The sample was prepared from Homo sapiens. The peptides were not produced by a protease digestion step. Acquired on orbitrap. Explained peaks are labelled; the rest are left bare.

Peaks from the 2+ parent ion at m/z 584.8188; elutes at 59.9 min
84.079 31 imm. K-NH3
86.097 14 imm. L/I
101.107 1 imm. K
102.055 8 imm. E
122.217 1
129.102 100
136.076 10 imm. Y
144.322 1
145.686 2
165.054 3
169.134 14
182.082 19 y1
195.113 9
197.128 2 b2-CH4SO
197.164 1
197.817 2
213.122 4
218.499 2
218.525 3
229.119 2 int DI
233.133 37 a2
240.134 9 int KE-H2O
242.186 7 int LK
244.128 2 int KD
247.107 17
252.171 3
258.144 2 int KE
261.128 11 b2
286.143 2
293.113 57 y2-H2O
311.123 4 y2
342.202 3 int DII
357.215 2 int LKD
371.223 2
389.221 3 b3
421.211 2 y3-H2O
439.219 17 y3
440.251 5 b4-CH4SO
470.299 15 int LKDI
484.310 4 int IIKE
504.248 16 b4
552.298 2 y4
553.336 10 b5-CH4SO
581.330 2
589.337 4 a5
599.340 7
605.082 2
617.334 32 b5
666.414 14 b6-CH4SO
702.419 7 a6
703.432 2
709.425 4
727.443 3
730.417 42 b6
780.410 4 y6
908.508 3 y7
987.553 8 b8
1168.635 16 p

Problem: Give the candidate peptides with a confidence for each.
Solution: M(ox)LKDIIKEY [secure, 99%]

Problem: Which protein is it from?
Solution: Melanoma-associated antigen D2 (MAGED2, Q9UNF1), residues 305 to 313.

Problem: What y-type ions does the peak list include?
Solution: y1, y2, y3, y4, y6 and y7.